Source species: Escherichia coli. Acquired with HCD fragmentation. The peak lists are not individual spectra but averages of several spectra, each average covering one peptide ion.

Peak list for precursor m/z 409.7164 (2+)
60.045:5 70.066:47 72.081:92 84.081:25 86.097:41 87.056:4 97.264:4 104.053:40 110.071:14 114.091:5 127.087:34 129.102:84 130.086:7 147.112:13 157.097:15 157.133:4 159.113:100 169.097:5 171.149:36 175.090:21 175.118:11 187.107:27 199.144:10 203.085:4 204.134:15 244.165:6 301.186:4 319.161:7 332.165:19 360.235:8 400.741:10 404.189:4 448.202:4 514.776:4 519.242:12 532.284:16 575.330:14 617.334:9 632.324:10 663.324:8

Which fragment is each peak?
147.112 is y1 +K, 204.134 is y2 +G, 319.161 is y3 +D, 448.202 is y4 +E, 519.242 is y5 +A, 632.324 is y6 +I, 187.107 is b2 +SV, 129.102 is y1-H2O, 130.086 is y1-NH3, 169.097 is b2-H2O, 60.045 is a1, 159.113 is a2, 72.081 is Imm-V, 84.081 is Imm-K-NH3, 86.097 is Imm-L/I

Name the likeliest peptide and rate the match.
#1 SVIAEDGK (99%)